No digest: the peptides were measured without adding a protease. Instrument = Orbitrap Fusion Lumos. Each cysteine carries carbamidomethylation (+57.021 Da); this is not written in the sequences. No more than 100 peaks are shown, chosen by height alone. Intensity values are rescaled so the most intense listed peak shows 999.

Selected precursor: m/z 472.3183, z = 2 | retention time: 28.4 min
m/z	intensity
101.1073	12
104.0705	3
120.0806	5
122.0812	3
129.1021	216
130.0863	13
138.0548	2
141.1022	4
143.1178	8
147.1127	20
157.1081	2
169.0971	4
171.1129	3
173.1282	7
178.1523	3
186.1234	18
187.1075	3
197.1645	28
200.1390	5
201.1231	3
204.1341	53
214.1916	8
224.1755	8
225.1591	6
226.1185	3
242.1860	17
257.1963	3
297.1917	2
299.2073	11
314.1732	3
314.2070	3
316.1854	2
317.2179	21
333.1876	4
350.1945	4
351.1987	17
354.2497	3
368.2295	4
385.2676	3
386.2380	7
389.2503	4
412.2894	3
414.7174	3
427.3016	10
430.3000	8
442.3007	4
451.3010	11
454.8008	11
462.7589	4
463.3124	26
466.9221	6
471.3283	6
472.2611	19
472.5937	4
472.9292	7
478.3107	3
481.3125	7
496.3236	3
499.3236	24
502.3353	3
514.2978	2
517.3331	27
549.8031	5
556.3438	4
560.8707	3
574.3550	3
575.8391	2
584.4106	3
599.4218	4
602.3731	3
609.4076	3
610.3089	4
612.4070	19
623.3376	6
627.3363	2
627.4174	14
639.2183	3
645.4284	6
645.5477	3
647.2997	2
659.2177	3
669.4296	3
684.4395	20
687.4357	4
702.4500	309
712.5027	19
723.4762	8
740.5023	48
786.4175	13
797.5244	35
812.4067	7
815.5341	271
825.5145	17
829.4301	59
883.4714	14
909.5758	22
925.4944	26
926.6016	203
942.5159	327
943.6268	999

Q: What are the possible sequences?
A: KIGKSILGK - 99%

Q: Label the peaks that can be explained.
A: 101.1073 is a1; 129.1021 is y1-H2O; 130.0863 is y1-NH3; 147.1127 is y1; 186.1234 is y2-H2O; 187.1075 is y2-NH3; 204.1341 is y2; 214.1916 is a2; 224.1755 is b2-H2O; 225.1591 is b2-NH3; 242.1860 is b2; 299.2073 is b3; 314.2070 is SIL internal; 317.2179 is y3; 386.2380 is IGKS internal; 412.2894 is y4-H2O; 427.3016 is b4; 430.3000 is y4; 442.3007 is KSIL internal; 463.3124 is precursor-H2O 2+; 496.3236 is b5-H2O; 499.3236 is y5-H2O; 517.3331 is y5; 599.4218 is a6; 609.4076 is b6-H2O; 627.4174 is b6; 645.4284 is y6; 684.4395 is y7-H2O; 702.4500 is y7; 712.5027 is a7; 723.4762 is b7-NH3; 740.5023 is b7; 797.5244 is b8; 815.5341 is y8; 943.6268 is precursor

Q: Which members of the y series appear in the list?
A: y1, y2, y3, y4, y5, y6, y7 and y8.

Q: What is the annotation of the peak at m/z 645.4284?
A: You are looking at y6 at m/z 645.4284, which corresponds to the last 6 residues (KSILGK), charge 1+.

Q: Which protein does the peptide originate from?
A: Eukaryotic elongation factor 2 kinase (EEF2K, O00418), residues 517 to 525.

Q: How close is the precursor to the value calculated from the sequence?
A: The m/z calculates to 472.3186, so the error is -0.6 ppm.